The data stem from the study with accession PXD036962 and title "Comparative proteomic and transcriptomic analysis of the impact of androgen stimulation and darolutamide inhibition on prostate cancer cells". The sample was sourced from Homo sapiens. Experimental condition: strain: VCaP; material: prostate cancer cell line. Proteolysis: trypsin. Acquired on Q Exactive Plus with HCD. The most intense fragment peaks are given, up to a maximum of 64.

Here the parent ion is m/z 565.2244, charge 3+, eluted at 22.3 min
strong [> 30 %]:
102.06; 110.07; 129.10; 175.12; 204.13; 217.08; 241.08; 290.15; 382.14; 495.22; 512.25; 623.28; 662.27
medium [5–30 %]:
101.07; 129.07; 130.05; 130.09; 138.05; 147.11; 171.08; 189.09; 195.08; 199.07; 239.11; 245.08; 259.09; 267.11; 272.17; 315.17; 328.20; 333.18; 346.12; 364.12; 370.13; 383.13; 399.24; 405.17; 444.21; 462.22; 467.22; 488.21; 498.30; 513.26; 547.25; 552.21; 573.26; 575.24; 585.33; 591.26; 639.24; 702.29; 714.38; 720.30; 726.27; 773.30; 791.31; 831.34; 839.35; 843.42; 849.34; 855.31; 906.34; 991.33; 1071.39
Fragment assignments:
imm Q	101.07
imm E	102.06
imm H	110.07
y_1	175.12
a_2	239.11
b_2	267.11
y_2	290.15
int. TDE	346.12
b_3-18	364.12
b_3	382.14
y_3	405.17
a_4	467.22
y_4-64	488.21
b_4	495.22
y_4	552.21
y_5-64	575.24
b_5	623.28
y_5	639.24
y_6-64	662.27
y_6	726.27
y_7-64	791.31
b_7	839.35
y_7	855.31
y_9	1071.39
Leading candidate: HEDLQTDESSM[Oxidation]DDR
Certainty: 0.99
Other possibilities: nothing close
Modifications: oxidation on M11
Theoretical neutral mass: 1692.6533 Da
Explained intensity: 48%
Bond coverage: 11 of 13
From protein: Ran-binding protein 10 (RANBP10, Q6VN20)
Position in protein: 481-494
Taxon: Homo sapiens
Order not fixed by the main ion series: H1-E2, T6-D7